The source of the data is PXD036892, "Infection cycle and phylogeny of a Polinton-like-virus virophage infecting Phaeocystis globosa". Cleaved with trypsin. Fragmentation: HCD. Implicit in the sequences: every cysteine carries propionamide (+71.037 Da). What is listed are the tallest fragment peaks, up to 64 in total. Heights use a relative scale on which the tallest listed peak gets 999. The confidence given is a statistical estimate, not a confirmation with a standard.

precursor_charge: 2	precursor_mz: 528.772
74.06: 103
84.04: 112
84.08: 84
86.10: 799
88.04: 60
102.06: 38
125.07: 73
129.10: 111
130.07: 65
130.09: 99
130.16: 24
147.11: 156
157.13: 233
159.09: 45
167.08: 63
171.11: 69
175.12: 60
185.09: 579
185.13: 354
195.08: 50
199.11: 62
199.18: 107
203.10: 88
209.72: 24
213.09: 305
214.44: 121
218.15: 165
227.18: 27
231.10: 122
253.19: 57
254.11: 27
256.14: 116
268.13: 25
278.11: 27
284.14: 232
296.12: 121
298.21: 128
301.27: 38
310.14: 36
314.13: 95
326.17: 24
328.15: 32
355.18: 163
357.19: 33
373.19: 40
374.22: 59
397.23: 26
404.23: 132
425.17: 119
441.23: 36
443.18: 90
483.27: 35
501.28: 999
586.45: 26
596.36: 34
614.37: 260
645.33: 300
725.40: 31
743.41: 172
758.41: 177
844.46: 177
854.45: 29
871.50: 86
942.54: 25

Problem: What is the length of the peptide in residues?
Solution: 9 residues long.

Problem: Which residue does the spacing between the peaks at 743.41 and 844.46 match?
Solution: Measured gap 101.05 versus residue mass 101.05: a match to threonine (T).

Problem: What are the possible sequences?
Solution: DPTEIPWAK - very strong

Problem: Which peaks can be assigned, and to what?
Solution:
* 501.28 = y4
* 86.10 = L/I immonium
* 185.09 = a2
* 213.09 = b2
* 614.37 = y5
* 284.14 = PW internal
* 844.46 = y7
* 743.41 = y6
* 218.15 = y2
* 355.18 = PWA internal
* 147.11 = y1
* 404.23 = y3
* 231.10 = TE internal
* 296.12 = b3-H2O
* 425.17 = b4-H2O
* 256.14 = PW-CO internal
* 84.04 = E-H2O immonium
* 129.10 = y1-H2O
* 74.06 = T immonium
* 130.09 = y1-NH3
* 314.13 = b3
* 443.18 = b4
* 203.10 = TE-CO internal
* 84.08 = K-NH3 immonium
* 171.11 = PT-CO internal
* 199.11 = PT internal
* 88.04 = a1
* 195.08 = b2-H2O
* 159.09 = W immonium
* 102.06 = E immonium
* 310.14 = PTE-H2O internal
* 441.23 = PTEI internal
* 483.27 = y4-H2O
* 328.15 = PTE internal
* 725.40 = y6-H2O
* 397.23 = IPW internal

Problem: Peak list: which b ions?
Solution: b2, b3 and b4.